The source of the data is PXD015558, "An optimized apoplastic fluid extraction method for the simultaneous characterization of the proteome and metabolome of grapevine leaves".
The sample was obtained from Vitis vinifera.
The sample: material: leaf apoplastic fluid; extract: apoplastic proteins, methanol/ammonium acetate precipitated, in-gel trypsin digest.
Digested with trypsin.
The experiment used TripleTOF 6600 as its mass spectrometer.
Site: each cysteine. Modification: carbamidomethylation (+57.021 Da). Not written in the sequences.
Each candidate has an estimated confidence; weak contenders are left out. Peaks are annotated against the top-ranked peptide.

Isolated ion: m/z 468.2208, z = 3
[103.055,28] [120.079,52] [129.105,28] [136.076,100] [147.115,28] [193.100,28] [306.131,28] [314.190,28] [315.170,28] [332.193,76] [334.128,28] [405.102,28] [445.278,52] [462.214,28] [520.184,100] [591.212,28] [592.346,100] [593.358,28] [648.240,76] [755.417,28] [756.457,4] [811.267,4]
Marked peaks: 147.115 (y1), 332.193 (y3), 445.278 (y4), 592.346 (y5), 755.417 (y6), 334.128 (b2), 520.184 (b4), 591.212 (b5), 648.240 (b6), 129.105 (y1-H2O), 315.170 (y3-NH3), 306.131 (a2), 462.214 (parent-H2O^3), 120.079 (immonium F), 136.076 (immonium Y), 593.358 (y5 M+1)
Peptide matches:
1. [Delta:H(2)C(2)]-CFADAGYFINAK - 90%
Modified residues: an acetaldehyde adduct on the N-terminus | Precursor error: +1.3 ppm | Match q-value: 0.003